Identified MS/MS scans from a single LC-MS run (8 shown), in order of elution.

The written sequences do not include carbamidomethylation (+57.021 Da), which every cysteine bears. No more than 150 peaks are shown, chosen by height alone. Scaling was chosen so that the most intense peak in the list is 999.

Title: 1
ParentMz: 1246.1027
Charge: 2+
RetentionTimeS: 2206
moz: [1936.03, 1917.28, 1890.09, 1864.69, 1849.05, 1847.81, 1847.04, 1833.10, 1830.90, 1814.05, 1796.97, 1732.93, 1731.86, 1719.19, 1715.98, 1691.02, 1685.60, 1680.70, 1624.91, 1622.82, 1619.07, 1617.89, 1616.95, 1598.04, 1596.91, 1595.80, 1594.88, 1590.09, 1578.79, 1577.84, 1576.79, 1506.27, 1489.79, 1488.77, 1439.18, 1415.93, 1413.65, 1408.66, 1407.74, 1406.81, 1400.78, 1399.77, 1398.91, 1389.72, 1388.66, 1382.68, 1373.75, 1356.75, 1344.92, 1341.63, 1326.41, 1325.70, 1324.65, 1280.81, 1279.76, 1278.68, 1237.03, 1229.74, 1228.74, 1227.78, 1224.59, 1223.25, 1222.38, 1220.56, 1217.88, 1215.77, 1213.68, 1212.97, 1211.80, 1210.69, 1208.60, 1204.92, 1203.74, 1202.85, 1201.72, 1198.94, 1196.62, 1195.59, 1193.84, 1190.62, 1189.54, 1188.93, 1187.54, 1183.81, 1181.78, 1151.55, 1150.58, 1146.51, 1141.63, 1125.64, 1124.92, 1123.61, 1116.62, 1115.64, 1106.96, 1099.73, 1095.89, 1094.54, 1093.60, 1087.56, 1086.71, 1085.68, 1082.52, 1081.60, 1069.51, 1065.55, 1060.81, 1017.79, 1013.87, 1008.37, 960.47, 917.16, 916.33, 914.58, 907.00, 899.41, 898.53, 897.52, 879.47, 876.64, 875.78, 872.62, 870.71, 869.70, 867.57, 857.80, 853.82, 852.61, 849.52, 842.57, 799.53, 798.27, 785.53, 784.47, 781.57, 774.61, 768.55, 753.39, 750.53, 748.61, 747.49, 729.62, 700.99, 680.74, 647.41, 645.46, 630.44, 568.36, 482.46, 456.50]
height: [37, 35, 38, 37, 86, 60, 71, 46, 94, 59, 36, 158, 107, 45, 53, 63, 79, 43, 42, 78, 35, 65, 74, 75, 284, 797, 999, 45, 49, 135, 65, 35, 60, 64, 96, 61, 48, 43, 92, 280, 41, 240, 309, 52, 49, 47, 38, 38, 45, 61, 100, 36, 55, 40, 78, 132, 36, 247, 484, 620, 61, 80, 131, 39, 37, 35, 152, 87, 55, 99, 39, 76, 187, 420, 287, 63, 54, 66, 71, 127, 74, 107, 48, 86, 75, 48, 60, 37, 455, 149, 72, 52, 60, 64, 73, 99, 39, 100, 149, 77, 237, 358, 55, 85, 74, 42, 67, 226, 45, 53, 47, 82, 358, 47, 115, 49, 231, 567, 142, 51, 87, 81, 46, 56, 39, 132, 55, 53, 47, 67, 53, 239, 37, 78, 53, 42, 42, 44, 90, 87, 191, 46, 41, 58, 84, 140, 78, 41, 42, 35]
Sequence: ISEESDVHPVGQQPLTESGEQPK
Reliability: secure
Mods: none; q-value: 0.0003
Peak identities: 645.46 y6 | 774.61 y7 | 798.27 y15++ | 879.47 b8-H2O | 897.52 b8 | 898.53 b8 13C | 916.33 y17++ | 1065.55 a10 | 1081.60 y20++ | 1085.68 y10 | 1086.71 y10 13C | 1093.60 b10 | 1094.54 b10 13C | 1150.58 b11 | 1151.55 b11 13C | 1213.68 y11 | 1278.68 b12 | 1279.76 b12 13C | 1388.66 b13-H2O | 1389.72 b13-NH3 | 1398.91 y13 | 1399.77 y13 13C | 1406.81 b13 | 1407.74 b13 13C | 1577.84 y15-NH3 | 1578.79 y15-NH3 13C | 1594.88 y15 | 1595.80 y15 13C | 1616.95 b15 | 1617.89 b15 13C | 1731.86 y16 | 1814.05 y17-NH3 | 1830.90 y17 | 1847.04 b17

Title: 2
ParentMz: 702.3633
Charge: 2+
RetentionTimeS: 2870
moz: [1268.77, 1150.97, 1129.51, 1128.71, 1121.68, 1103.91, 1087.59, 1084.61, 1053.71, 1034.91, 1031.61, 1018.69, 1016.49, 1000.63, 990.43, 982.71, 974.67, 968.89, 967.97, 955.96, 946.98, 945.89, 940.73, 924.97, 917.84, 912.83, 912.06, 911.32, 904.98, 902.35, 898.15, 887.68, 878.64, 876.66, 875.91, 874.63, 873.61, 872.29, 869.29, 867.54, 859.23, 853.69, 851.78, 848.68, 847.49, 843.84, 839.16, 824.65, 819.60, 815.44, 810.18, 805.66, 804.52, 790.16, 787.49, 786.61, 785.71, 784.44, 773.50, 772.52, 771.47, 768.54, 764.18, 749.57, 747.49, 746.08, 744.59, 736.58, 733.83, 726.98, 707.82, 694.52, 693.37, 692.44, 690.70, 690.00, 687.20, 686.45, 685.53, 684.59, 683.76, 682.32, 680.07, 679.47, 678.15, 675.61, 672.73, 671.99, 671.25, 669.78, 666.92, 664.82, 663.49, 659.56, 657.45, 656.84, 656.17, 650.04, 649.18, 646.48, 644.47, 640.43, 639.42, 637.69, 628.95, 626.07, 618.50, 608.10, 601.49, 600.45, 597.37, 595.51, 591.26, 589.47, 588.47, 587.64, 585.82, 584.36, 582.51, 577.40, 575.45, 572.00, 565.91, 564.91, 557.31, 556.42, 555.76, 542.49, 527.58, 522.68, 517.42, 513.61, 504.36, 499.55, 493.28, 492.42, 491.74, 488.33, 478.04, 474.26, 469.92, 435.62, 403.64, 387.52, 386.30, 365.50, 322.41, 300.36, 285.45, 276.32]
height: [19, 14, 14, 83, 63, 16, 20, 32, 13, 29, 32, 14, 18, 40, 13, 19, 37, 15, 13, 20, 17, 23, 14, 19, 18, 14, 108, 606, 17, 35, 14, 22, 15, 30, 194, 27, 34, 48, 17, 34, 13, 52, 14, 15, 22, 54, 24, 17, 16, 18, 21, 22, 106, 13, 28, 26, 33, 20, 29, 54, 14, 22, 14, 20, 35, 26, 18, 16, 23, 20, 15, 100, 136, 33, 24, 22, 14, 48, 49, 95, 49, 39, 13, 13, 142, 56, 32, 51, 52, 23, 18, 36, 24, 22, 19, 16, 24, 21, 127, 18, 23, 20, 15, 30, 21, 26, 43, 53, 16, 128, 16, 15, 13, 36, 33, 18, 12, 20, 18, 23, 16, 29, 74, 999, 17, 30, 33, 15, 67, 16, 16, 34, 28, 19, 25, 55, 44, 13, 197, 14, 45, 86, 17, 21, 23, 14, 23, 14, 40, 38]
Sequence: FGAPGGLGETLQEK
Reliability: secure
Mods: none; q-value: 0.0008
Peak identities: 386.30 y3-H2O | 564.91 y11++ | 618.50 y5 | 693.37 precursor-H2O++ | 747.49 y6 | 768.54 b9-H2O | 787.49 y7-NH3 | 804.52 y7 | 805.66 y7 13C | 974.67 y9 | 1000.63 b11 | 1031.61 y10 | 1128.71 y11 or b12

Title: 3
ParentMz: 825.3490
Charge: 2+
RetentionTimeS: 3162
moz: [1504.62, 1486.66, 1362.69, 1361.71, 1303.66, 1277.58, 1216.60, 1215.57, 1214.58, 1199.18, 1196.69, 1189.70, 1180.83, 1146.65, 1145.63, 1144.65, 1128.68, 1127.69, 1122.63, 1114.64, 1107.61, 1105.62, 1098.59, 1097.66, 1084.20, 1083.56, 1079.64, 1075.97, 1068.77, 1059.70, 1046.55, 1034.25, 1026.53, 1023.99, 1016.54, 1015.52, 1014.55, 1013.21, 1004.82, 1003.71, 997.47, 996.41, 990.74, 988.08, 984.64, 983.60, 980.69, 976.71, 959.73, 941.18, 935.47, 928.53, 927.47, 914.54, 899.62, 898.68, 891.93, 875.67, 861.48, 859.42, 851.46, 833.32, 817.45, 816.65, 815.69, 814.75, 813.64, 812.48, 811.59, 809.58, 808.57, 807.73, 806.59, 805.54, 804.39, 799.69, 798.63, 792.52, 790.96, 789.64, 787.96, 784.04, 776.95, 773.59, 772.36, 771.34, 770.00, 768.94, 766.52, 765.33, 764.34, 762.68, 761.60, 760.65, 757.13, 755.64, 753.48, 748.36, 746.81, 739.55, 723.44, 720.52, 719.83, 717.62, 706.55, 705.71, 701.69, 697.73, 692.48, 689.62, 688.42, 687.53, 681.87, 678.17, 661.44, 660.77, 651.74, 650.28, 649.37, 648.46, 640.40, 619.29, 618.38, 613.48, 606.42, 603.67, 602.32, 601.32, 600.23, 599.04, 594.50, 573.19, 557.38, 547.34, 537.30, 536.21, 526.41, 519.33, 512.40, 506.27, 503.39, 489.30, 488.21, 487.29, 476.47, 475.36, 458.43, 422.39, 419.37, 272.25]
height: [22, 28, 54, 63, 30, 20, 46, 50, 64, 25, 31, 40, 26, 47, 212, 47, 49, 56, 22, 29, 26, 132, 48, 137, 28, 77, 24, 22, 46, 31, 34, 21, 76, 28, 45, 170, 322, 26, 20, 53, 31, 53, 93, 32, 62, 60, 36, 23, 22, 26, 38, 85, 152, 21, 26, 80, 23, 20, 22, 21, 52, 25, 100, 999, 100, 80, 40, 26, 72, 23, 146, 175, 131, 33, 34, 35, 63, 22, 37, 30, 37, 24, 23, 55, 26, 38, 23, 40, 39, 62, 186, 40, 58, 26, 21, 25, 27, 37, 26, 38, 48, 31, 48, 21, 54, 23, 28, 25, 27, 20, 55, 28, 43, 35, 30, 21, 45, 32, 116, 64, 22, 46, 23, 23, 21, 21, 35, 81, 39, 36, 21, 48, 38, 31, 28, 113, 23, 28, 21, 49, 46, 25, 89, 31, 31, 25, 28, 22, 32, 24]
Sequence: QCFSLSYDLNCDK
Reliability: secure
Mods: only the fixed ones; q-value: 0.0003
Peak identities: 506.27 b4-NH3 | 536.21 y4 | 537.30 y4 13C | 618.38 b5-H2O | 619.29 b5-NH3 | 649.37 y5 | 650.28 y5 13C | 723.44 b6 | 764.34 y6 | 765.33 y6 13C | 816.65 precursor-H2O++ | 927.47 y7 | 928.53 y7 13C | 996.41 y8-H2O | 1014.55 y8 | 1015.52 y8 13C | 1114.64 b9 | 1214.58 y10 | 1215.57 y10 13C | 1361.71 y11 | 1362.69 y11 13C | 1486.66 b12-NH3 | 1504.62 y12-NH3

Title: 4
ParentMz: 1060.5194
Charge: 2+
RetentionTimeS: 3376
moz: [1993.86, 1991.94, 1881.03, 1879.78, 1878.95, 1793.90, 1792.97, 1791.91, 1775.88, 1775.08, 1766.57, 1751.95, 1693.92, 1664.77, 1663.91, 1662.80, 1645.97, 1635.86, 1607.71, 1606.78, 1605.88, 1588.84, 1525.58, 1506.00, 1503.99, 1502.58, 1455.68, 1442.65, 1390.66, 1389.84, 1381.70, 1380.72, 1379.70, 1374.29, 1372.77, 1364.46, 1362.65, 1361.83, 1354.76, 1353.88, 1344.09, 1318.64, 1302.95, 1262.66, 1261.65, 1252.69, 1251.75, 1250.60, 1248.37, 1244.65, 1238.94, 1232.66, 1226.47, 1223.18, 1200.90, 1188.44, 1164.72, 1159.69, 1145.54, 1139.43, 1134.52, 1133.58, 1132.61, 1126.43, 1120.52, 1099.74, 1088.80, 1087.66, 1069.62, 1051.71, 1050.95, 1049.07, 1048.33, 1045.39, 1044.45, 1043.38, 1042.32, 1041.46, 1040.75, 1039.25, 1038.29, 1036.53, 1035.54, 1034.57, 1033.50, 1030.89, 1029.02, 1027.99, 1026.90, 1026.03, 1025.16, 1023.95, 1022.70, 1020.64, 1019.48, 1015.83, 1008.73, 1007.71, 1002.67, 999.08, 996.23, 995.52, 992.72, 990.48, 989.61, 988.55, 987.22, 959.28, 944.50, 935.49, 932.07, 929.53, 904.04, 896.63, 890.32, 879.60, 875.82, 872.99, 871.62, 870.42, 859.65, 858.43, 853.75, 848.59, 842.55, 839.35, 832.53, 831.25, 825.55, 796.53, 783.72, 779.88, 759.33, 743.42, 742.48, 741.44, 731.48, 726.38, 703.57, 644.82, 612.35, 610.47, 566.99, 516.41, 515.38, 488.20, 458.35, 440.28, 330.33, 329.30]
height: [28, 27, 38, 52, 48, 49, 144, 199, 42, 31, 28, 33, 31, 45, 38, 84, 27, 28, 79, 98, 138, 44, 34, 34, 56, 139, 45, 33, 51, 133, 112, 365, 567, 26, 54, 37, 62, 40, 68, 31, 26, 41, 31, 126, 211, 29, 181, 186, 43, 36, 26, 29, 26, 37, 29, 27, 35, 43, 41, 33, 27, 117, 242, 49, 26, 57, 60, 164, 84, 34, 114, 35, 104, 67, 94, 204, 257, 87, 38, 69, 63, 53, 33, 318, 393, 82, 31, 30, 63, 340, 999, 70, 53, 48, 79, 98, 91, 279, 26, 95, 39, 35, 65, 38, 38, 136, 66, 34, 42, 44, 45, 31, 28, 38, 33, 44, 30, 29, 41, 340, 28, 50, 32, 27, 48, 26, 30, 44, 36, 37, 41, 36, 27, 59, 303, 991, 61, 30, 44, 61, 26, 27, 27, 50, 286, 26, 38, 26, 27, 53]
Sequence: KLSECLQEVYEPEWPGR
Reliability: probable
Mods: only the fixed ones; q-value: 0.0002
Peak identities: 440.28 b4-H2O | 458.35 b4 | 515.38 y4 | 516.41 y4 13C | 731.48 b6 | 741.44 y6 | 742.48 y6 13C | 842.55 b7-NH3 | 870.42 y7 | 988.55 b8 | 989.61 b8 13C | 1033.50 y8 | 1034.57 y8 13C | 1069.62 b9-H2O | 1087.66 b9 | 1088.80 b9 13C | 1132.61 y9 | 1133.58 y9 13C | 1232.66 b10-H2O | 1244.65 y10-NH3 | 1250.60 b10 | 1251.75 b10 13C | 1261.65 y10 | 1262.66 y10 13C | 1362.65 b11-NH3 | 1372.77 y11-NH3 | 1379.70 b11 | 1380.72 b11 13C | 1389.84 y11 | 1390.66 y11 13C | 1588.84 b13-NH3 | 1605.88 b13 | 1606.78 b13 13C | 1662.80 y13 | 1663.91 y13 13C | 1791.91 y14 or b14 | 1878.95 y15 | 1879.78 y15 13C | 1991.94 y16

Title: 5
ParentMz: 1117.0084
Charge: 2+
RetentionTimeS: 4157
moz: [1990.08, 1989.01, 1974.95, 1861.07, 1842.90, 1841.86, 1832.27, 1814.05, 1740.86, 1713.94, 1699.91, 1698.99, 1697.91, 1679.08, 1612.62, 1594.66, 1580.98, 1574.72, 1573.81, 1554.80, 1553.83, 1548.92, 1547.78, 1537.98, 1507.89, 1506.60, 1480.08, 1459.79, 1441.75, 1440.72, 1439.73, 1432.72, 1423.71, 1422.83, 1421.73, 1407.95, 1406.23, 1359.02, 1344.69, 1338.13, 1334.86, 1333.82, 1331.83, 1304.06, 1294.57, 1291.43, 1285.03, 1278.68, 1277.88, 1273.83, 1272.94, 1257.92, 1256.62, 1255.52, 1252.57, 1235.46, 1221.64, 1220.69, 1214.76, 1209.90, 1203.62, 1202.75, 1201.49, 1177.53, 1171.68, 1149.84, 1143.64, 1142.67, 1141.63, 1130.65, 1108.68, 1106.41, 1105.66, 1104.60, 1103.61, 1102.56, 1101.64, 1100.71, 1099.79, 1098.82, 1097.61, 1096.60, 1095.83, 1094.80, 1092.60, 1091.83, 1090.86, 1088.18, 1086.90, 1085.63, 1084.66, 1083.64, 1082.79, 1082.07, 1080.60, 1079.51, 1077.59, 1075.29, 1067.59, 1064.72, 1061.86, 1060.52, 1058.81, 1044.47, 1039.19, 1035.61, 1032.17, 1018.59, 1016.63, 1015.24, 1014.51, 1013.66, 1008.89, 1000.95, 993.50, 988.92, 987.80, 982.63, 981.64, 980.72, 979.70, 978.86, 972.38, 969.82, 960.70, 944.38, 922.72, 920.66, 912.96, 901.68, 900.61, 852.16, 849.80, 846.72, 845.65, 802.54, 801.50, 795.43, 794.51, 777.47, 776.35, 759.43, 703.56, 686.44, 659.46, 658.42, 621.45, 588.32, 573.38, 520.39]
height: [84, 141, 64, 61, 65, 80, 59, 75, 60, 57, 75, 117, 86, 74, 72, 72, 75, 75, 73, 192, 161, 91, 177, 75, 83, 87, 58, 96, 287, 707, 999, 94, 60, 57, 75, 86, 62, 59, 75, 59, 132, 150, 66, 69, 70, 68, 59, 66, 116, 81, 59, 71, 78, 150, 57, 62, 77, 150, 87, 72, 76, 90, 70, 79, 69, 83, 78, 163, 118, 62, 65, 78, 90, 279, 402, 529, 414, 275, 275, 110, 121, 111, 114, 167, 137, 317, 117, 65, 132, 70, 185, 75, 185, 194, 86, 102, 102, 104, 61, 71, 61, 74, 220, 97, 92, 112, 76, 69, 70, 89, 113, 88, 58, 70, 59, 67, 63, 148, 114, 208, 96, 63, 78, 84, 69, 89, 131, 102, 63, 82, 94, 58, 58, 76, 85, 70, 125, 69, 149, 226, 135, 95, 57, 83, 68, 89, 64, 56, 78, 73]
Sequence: LCFDGSNPSNCSCLTFLIK
Reliability: secure
Mods: only the fixed ones; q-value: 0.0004
Peak identities: 520.39 y4 | 621.45 y5 | 776.35 b7-H2O | 777.47 b7-NH3 or y13++ | 794.51 b7 | 795.43 b7 13C | 980.72 y17++ | 1141.63 y9 | 1235.46 b11-NH3 | 1252.57 b11 | 1255.52 y10 | 1256.62 y10 13C | 1421.73 y12-H2O | 1439.73 y12 | 1440.72 y12 13C | 1553.83 y13 | 1554.80 y13 13C | 1594.66 b14-H2O | 1612.62 b14 | 1697.91 y15

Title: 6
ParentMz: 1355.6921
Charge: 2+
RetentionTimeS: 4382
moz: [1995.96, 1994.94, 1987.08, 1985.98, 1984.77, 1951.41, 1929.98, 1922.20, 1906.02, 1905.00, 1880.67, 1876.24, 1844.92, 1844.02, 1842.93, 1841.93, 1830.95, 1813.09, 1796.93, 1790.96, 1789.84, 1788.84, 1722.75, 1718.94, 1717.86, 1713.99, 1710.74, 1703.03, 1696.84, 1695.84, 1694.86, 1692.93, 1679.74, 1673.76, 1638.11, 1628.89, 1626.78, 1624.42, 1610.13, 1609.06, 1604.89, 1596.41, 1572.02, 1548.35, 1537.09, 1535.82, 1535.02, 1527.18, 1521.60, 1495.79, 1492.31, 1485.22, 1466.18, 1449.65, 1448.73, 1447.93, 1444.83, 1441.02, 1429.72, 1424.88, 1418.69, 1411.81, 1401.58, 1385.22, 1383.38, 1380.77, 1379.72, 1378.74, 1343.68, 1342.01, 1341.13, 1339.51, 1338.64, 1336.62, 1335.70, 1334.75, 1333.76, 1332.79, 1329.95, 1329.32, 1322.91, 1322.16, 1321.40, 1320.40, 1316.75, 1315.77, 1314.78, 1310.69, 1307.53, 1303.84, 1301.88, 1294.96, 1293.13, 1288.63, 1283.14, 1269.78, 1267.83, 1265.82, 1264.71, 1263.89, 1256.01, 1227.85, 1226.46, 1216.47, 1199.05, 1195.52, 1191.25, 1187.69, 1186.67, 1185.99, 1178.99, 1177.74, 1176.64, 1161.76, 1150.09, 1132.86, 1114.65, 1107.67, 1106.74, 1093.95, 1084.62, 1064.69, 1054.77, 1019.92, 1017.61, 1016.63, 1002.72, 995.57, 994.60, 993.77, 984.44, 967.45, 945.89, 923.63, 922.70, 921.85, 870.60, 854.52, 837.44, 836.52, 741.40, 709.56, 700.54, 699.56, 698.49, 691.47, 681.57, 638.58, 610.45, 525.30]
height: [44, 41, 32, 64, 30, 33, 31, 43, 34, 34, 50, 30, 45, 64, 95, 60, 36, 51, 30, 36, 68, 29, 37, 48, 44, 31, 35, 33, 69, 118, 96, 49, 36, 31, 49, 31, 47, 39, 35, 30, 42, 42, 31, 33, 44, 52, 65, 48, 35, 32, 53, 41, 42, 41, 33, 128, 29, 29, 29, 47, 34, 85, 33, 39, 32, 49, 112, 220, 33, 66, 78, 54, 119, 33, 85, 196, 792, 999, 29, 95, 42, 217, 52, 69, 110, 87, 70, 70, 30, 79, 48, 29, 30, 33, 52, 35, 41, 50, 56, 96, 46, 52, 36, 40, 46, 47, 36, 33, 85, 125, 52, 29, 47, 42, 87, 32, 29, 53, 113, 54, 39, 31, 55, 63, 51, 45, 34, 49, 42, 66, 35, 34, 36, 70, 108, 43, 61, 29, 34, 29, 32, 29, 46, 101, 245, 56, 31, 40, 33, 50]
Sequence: ALGVALLACFCSDPELASHPQVLNK
Reliability: secure
Mods: only the fixed ones; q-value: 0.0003
Peak identities: 638.58 b7 | 691.47 b8-H2O | 698.49 y6 | 699.56 y6 13C | 709.56 b8 | 922.70 y8 | 923.63 y8 13C | 993.77 y9 | 994.60 y9 13C | 1016.63 b10 | 1106.74 y10 | 1107.67 y10 13C | 1150.09 y20++ | 1176.64 b11 | 1177.74 b11 13C | 1185.99 y21++ | 1263.89 y23++ | 1314.78 y12-H2O | 1315.77 y12-NH3 | 1332.79 y12 | 1333.76 y12 13C | 1378.74 b13 | 1379.72 b13 13C | 1447.93 y13 | 1448.73 y13 13C | 1604.89 b15 | 1694.86 y15 | 1695.84 y15 13C | 1717.86 b16 | 1718.94 b16 13C | 1841.93 y16

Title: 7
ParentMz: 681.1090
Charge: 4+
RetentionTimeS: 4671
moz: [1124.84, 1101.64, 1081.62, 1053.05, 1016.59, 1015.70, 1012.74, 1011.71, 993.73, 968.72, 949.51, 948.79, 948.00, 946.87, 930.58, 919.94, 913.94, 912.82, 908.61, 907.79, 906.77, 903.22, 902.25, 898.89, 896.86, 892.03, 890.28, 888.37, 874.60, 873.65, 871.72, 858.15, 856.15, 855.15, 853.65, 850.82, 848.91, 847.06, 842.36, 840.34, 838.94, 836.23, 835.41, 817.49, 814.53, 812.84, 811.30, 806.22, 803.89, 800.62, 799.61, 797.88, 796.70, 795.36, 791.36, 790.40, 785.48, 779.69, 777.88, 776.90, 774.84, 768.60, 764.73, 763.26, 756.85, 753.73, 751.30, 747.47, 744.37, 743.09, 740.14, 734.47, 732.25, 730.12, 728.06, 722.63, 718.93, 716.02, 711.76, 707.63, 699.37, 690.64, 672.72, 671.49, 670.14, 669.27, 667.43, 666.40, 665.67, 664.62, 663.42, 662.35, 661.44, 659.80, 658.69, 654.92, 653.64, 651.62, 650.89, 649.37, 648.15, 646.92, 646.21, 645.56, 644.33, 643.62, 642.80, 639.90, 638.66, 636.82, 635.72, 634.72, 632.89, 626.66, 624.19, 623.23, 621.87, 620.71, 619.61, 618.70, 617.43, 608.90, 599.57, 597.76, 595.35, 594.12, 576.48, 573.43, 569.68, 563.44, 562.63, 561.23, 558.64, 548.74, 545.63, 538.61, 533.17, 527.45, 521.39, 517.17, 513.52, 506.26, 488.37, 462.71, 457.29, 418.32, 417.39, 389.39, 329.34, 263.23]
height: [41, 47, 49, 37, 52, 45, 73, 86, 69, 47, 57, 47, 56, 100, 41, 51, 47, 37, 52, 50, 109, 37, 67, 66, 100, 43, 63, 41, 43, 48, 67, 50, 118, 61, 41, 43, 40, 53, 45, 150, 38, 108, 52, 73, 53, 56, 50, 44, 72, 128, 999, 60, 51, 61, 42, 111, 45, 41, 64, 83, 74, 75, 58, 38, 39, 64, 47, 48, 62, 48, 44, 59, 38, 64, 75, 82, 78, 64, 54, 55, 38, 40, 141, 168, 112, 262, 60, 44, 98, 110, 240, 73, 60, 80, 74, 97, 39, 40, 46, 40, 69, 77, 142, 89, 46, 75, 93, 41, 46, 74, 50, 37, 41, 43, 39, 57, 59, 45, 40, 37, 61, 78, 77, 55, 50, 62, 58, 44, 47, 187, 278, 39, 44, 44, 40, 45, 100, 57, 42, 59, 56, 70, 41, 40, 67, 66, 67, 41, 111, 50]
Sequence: SSLESIPLALLPAAAAGASAGEDTAGAGPR
Reliability: probable
Mods: none; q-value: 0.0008
Peak identities: 329.34 y3 | 457.29 y5 | 790.40 y19-H2O++ | 799.61 y19++ | 856.15 y20++ | 896.86 b20++ | 1011.71 b10

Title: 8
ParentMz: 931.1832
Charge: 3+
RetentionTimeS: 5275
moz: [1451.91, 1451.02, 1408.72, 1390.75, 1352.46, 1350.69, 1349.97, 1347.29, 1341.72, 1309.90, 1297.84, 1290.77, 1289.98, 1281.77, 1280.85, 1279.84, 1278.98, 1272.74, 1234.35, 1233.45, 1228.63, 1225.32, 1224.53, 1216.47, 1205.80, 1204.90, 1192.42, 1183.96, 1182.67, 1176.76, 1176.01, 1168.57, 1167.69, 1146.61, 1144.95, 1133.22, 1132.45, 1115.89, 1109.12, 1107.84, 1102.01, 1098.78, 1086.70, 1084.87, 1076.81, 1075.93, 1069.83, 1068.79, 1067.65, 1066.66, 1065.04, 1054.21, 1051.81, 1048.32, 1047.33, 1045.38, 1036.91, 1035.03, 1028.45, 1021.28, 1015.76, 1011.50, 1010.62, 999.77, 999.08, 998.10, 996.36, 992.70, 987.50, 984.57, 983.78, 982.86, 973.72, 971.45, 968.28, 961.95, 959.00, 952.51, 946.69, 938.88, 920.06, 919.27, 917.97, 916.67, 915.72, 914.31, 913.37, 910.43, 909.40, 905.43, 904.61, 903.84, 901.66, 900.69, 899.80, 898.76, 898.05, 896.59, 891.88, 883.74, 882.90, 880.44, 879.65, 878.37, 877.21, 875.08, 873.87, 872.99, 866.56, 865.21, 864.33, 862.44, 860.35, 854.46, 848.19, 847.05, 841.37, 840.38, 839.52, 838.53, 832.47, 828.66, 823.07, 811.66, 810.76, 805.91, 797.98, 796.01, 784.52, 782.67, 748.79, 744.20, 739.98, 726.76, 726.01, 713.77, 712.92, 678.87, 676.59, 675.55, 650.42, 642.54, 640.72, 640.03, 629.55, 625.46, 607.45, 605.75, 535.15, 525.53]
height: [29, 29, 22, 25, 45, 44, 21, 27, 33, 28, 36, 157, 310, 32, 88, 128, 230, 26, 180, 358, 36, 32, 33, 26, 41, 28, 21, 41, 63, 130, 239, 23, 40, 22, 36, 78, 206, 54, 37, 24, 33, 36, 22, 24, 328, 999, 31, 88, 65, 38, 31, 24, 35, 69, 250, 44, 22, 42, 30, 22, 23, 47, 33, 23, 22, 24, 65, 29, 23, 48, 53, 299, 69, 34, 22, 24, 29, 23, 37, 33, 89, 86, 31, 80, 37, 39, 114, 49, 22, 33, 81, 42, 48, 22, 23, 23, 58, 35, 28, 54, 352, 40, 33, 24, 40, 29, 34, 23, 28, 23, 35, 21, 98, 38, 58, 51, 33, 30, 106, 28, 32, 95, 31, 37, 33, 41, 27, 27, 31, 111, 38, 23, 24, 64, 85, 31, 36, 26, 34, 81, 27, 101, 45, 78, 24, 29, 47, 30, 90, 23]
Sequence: VNLDSLGESISLLTAPLPQTIHMTLK
Reliability: secure
Mods: none; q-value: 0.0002
Peak identities: 535.15 y9++ | 629.55 y5 | 642.54 b6 | 675.55 y12++ | 726.01 y13++ | 782.67 y14++ | 828.66 b8 | 860.35 y24+++ | 882.90 y16++ | 982.86 y18++ | 1047.33 y19++ | 1068.79 y9 | 1069.83 y9 13C | 1075.93 y20++ | 1132.45 y21++ | 1176.01 y22++ | 1233.45 y23++ | 1278.98 y11 | 1279.84 y11 13C | 1289.98 y24++ | 1349.97 y12 | 1451.02 y13 | 1451.91 y13 13C

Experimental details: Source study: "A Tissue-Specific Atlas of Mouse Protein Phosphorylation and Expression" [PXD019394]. Sampled organism(s): Mus musculus. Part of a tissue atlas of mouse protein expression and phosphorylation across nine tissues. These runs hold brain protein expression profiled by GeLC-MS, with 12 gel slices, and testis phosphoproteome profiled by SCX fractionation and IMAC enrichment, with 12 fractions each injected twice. Tissue protein extracts separated by SDS-PAGE (65 µg), gel slices digested in-gel with trypsin; phosphopeptides enriched by SCX fractionation and IMAC; LC-MS/MS on LTQ-Velos-Orbitrap. Recorded for this sample: run type: fraction series; material: brain; extract: whole proteome, in-gel tryptic digest; fraction: 6. For digestion, trypsin was used. Fragmentation by CID. Low-resolution MS/MS; allow 0.5 m/z on fragment masses.